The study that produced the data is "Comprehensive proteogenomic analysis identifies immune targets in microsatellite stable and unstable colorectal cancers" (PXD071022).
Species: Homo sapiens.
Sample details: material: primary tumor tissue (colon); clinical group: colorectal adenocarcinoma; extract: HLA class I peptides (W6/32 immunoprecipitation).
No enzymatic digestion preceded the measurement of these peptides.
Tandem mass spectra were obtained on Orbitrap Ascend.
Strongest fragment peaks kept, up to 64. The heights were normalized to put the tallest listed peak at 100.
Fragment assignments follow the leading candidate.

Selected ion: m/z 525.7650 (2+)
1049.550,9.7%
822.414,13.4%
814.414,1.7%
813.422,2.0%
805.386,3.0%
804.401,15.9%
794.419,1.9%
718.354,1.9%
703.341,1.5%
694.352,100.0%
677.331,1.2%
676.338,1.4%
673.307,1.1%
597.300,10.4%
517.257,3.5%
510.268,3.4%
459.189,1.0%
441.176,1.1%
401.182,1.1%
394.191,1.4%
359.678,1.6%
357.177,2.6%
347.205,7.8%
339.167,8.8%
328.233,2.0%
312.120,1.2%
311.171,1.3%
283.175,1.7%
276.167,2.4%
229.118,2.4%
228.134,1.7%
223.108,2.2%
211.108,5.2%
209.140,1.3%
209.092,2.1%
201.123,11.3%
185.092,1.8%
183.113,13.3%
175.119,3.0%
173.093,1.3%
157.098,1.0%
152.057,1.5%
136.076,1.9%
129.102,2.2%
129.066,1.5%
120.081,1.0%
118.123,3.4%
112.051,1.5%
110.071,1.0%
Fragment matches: immonium Y (136.076); internal PS-CO (157.098); internal AT (173.093); y1 (175.119); internal PS (185.092); a2 (201.123); b2-H2O (211.108); internal VQ (228.134); b2 (229.118); y2 (276.167); b3-H2O (339.167); y3 (347.205); b3 (357.177); y4 (510.268); p-NH3(2+) (517.257); y5 (597.300); y6-H2O (676.338); y6-NH3 (677.331); y6 (694.352); y7-H2O (804.401); y7-NH3 (805.386); y7 (822.414)
Best hit: EVQPSYATR - 99%
Chemical formula: C45H71N13O16; Calculated monoisotopic mass: 1049.5142 Da; Precursor mass error: +1.2 ppm; Share of listed intensity explained: 76%; Cleavages seen: 7 of 8; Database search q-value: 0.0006; Measured neutral mass: 1049.515 Da; Order taken from the database: E1-V2